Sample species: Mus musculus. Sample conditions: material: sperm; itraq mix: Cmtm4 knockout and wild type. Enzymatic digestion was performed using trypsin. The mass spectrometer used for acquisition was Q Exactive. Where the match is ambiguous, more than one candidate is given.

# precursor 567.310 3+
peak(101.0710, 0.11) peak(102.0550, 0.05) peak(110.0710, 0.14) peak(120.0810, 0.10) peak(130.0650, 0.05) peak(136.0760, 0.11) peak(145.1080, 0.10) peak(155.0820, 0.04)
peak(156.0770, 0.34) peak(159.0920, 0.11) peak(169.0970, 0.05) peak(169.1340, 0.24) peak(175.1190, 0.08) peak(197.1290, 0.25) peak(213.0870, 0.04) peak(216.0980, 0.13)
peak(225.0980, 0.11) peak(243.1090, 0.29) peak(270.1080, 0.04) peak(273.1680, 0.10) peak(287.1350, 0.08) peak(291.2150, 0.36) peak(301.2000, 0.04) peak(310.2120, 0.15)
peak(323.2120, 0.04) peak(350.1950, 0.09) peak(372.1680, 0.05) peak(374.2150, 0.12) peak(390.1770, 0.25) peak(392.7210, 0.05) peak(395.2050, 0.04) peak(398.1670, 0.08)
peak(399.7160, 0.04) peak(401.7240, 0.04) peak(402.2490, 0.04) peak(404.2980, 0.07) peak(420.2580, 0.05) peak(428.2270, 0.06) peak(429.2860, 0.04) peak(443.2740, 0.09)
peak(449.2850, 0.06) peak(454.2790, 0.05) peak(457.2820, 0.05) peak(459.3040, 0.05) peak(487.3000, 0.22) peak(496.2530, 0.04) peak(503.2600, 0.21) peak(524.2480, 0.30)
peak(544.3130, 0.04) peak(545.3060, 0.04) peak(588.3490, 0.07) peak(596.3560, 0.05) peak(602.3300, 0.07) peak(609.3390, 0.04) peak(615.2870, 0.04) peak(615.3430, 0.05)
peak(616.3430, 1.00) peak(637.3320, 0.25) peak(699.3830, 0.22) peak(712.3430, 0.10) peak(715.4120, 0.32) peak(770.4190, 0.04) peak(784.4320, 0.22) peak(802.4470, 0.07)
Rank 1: [+144.1021]-QTLEVSQAPVIFSH
How sure: high, 99%
Close rivals: none
Mods: an iTRAQ 4-plex tag on the N-terminus
Molecular formula: C74[13C]3H122N19[15N]O23
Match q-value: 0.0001
Neutral mass: 1698.908 Da
Peak annotations: [(616.3430, "b4"), (156.0770, "y1"), (715.4120, "b5"), (243.1090, "y2"), (197.1290, "int(PV)"), (390.1770, "y3"), (169.1340, "int(PV-CO)"), (784.4320, "b6-H2O"), (487.3000, "b3"), (699.3830, "y6"), (503.2600, "y4"), (310.2120, "int(PVI)"), (110.0710, "H immonium"), (216.0980, "int(SQ)"), (374.2150, "b2"), (225.0980, "y2-H2O"), (101.0710, "Q immonium"), (145.1080, "whole tag"), (273.1680, "b1"), (120.0810, "F immonium"), (350.1950, "y6++"), (287.1350, "int(SQA)"), (802.4470, "b6"), (588.3490, "a4"), (602.3300, "y5"), (459.3040, "a3"), (169.0970, "int(AP)"), (372.1680, "y3-H2O"), (457.2820, "int(PVIF)"), (102.0550, "E immonium"), (544.3130, "int(PVIFS)"), (770.4190, "y7")]